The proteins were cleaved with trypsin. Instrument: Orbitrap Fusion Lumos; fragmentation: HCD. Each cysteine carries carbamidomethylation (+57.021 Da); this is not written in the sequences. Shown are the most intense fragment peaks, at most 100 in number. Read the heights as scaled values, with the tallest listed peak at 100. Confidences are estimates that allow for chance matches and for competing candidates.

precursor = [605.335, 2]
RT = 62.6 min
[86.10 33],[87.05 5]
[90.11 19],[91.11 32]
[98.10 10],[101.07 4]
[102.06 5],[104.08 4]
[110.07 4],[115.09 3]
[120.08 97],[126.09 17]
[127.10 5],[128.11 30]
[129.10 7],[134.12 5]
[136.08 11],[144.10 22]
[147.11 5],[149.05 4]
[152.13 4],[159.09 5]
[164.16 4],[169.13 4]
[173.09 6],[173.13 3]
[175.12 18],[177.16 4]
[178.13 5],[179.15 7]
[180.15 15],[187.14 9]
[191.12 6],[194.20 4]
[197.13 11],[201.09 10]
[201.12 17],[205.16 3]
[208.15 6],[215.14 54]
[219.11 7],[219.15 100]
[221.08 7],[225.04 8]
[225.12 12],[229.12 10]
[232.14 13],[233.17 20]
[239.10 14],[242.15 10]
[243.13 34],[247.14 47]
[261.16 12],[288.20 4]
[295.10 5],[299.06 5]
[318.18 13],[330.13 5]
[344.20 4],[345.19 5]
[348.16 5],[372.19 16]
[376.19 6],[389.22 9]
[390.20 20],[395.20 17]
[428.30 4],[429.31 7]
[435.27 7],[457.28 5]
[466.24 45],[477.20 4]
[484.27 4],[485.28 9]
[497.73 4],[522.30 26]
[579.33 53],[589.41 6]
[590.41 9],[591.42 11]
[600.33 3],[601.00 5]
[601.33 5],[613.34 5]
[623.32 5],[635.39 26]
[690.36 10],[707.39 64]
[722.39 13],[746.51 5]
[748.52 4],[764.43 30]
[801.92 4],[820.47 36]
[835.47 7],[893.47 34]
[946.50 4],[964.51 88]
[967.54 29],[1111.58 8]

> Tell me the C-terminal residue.
Arginine, R.

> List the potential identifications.
ELFLQIAYGR
Match confidence: high

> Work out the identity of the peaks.
86.10 [L/I immonium]; 101.07 [Q immonium]; 102.06 [a1]; 120.08 [F immonium]; 136.08 [Y immonium]; 175.12 [y1]; 215.14 [a2]; 225.12 [b2-H2O]; 232.14 [y2]; 243.13 [b2]; 372.19 [b3-H2O]; 389.22 [int. FLQ]; 390.20 [b3]; 395.20 [y3]; 466.24 [y4]; 484.27 [y8^2+]; 485.28 [b4-H2O]; 579.33 [y5]; 613.34 [b5-H2O]; 690.36 [y6-NH3]; 707.39 [y6]; 820.47 [y7]; 967.54 [y8]

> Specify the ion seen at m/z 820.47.
m/z 820.47: y7, the last 7 residues (LQIAYGR), charge 1+.

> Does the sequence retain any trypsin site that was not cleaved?
Zero.